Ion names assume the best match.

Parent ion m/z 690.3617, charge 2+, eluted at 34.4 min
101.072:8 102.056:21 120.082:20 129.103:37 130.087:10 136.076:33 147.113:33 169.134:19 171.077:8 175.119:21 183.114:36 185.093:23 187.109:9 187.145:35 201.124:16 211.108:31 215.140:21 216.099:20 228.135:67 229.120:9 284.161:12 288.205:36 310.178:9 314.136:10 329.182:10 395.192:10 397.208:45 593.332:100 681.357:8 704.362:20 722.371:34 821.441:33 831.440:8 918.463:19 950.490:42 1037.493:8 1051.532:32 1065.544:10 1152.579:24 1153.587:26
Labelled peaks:
147.11 → y1
310.18 → y2
397.21 → y3
593.33 → y5
722.37 → y6
821.44 → y7
950.49 → y8
1051.53 → y9
1152.58 → y10
228.14 → b2
329.18 → b3
129.10 → y1-H2O
130.09 → y1-NH3
704.36 → y6-H2O
211.11 → b2-NH3
681.36 → p-H2O++
187.11 → VS internal
201.12 → EV-CO internal
216.10 → NT internal
229.12 → EV internal
284.16 → PVS internal
102.06 → E immonium
136.08 → Y immonium
1153.59 → y10 M+1
Sequence: LNTTEVEPVSYK - 0.99
Formula: C61H98N14O22; Calculated monoisotopic mass: 1378.6980 Da; Error: +7.8 ppm; Bonds covered: 9 of 11; From protein: Cystatin-A1 (cpiA, Q65YR8); Residues: 32-43; Taxon: Dictyostelium discoideum; Precursor neutral mass: 1378.709 Da; Order not fixed by the main ion series: L1-N2, P8-V9

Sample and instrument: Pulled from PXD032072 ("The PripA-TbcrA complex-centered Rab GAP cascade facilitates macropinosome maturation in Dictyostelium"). In terms of species, the sample is from Dictyostelium discoideum. The peptides come from proteins digested with trypsin. The peptide ions were fragmented by HCD; the mass spectrometer was Q Exactive.